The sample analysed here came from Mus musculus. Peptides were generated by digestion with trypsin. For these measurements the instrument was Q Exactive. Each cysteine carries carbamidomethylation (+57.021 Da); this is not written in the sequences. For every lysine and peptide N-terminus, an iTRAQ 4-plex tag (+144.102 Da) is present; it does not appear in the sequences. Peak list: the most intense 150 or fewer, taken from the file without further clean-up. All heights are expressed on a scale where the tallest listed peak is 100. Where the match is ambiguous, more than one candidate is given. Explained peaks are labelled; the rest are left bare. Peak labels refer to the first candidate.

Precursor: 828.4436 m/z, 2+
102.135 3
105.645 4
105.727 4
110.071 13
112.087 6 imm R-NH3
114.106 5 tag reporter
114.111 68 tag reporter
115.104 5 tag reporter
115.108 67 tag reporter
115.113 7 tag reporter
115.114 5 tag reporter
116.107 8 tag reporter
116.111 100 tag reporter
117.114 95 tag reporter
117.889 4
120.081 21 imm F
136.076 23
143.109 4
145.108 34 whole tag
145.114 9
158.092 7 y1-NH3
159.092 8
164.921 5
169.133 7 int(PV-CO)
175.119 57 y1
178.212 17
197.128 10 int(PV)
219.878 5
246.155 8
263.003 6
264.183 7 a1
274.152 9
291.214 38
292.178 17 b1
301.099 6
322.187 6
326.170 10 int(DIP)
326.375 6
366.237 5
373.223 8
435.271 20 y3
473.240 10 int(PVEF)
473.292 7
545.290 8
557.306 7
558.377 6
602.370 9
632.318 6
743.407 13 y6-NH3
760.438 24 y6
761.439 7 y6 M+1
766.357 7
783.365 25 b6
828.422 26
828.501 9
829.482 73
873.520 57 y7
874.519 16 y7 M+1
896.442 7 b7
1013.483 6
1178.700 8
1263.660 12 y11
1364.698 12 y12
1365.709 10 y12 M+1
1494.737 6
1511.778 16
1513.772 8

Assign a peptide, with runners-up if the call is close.
FTTSSDIPVEFIR (prob. 99%)

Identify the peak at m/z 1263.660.
m/z 1263.660 is identified as y11, representing the last 11 residues (TSSDIPVEFIR), charge 1+.

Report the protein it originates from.
Protein C3orf33 homolog (Q8BN57), residues 62 to 74.